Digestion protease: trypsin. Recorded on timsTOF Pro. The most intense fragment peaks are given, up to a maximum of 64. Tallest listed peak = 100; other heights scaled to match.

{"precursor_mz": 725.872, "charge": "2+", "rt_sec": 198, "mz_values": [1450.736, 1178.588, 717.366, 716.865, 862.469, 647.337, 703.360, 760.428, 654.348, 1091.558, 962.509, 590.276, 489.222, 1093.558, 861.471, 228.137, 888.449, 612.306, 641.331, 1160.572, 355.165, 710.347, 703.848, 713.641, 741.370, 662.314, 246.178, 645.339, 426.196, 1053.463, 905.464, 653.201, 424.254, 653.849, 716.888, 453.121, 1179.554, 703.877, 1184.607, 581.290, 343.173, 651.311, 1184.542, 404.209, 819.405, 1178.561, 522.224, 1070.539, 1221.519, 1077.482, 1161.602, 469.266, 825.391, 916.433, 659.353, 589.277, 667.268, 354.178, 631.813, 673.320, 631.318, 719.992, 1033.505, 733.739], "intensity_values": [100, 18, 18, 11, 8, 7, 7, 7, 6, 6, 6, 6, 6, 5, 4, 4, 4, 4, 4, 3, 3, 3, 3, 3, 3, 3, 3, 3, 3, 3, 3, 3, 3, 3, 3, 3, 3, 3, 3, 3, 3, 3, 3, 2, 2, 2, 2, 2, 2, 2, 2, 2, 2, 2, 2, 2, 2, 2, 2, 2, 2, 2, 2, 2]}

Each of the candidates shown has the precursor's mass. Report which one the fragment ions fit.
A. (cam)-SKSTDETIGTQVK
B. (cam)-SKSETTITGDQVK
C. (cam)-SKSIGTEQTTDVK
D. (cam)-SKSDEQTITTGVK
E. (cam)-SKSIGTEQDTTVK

(cam)-SKSETTITGDQVK, listed as B. b and y ions matched in the spectrum: 4 for A, 11 for B, 5 for C, 5 for D and 5 for E.

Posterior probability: 85%
What each peak is:
1450.736: precursor
1178.588: y(11)
717.366: precursor-NH3(2+)
716.865: precursor-H2O(2+)
647.337: y(6)
760.428: y(7)
1091.558: y(10)
962.509: y(9)
590.276: b(5)
489.222: b(4)
861.471: y(8)
1160.572: y(11)-H2O
246.178: y(2)
645.339: y(12)-NH3(2+)
905.464: b(8)
653.849: y(12)(2+)
581.290: y(11)-NH3(2+)
673.320: b(6)-H2O